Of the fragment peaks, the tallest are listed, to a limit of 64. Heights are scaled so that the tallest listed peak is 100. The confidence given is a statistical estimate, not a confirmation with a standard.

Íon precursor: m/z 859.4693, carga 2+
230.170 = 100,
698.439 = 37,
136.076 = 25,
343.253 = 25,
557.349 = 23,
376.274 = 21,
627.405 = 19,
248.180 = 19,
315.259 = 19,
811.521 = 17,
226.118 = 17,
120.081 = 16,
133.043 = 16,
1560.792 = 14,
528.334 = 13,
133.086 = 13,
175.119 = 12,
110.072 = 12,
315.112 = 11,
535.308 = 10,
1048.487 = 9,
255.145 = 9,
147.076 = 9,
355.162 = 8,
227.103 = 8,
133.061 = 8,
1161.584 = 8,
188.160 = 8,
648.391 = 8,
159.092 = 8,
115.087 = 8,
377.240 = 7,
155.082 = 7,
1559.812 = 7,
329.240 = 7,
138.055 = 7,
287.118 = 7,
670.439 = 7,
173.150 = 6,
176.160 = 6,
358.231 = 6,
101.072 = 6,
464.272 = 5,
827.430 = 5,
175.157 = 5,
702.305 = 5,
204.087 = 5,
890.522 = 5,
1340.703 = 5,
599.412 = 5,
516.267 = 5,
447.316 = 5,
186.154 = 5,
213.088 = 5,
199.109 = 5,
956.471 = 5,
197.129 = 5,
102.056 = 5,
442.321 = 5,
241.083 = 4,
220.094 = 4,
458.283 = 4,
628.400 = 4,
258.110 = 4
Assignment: [+229.1629]-LVDLPGLEGC[+57.0215]YPR (confidence 45%)
Neutral mass: 1716.924 Da
Identified fragments:
230.170: cleaved tag
136.076: immonium Y
343.253: b(1)+
557.349: b(3)+
315.259: a(1)+
133.043: immonium C(cam)
175.119: y(1)+
1048.487: y(9)+
255.145: y(2)-NH3+
1161.584: y(10)+
670.439: b(4)+
102.056: immonium E
442.321: b(2)+

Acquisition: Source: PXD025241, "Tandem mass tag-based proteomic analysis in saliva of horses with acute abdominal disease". organism=Equus caballus. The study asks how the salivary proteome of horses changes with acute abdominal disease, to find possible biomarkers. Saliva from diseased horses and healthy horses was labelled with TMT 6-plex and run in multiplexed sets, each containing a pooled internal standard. Conditions of this sample: material: saliva; mixed conditions: acute abdominal disease and healthy horses with pooled internal standard. Digested with trypsin. Analysis was carried out on Q Exactive Plus.